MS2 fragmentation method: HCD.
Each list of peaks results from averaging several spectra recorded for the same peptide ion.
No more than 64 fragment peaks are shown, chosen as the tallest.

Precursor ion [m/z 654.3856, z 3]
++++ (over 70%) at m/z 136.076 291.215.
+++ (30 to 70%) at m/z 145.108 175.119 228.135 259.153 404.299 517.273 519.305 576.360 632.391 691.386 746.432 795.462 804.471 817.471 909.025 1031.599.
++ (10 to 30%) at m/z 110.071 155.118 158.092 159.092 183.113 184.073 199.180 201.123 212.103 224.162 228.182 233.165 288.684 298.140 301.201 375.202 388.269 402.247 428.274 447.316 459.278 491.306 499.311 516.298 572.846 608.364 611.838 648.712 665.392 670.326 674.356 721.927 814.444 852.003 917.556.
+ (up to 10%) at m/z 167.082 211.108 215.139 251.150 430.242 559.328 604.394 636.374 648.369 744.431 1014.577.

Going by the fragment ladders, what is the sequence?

The neutral mass of the precursor (m/z 654.3856, 3+) is 1960.135 Da.

y ladder, starting at 19.018 for water plus a proton, read from the C-terminus:
y1 175.119: +156.101 = R
y2 447.316: +272.197 = K(+144.10)
y3 576.360: +129.044 = E
y4 691.386: +115.026 = D
y5 804.471: +113.085 = L/I
y6 917.556: +113.085 = L/I
y7 1031.599: +114.043 = N
From the last y ion to the whole peptide (MH+): 929.54 = a gap, not read here

b fragments, read from the N-terminus, starting with one proton (1.007):
b1 259.153: +258.146 = N with the terminal +144.10
b3 519.305: +260.152 = a gap that could be F + L/I
b4 632.391: +113.086 = L/I
b5 746.432: +114.041 = N
b6 817.471: +71.039 = A

Joining the ladders at b 817.471 and y 1031.599: 113.08 = L/I

Putting the steps together: [iTRAQ4plex]-N{260.152}LNALNLLDEK[iTRAQ4plex]R. This is not a full sequence. Leu and Ile weigh the same, so both are written L.

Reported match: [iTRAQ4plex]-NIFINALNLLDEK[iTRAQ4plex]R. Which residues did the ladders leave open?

Gap 260.152 -> IF (260.152)
The whole peptide comes to 1960.135 Da, against 1960.135 measured.

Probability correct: 0.99
Matched peaks: 145.11 cleaved tag | 158.09 y1-NH3 | 175.12 y1 | 224.16 y2²⁺ | 228.14 internal-IN | 259.15 b1 | 288.68 y3²⁺ | 375.20 internal-FIN | 402.25 internal-EK[iTRAQ4plex] | 447.32 y2 | 459.28 y6²⁺ | 491.31 a3 | 516.30 y7²⁺ | 517.27 internal-DEK[iTRAQ4plex] | 519.31 b3 | 559.33 y3-NH3 | 572.85 y8²⁺ | 576.36 y3 | 604.39 a4 | 608.36 y9²⁺ | 632.39 b4 | 648.71 prec-NH3³⁺ | 674.36 y4-NH3 | 691.39 y4 | 721.93 y11²⁺ | 746.43 b5 | 795.46 y12²⁺ | 804.47 y5 | 817.47 b6 | 852.00 y13²⁺ | 917.56 y6 | 1014.58 y7-NH3 | 1031.60 y7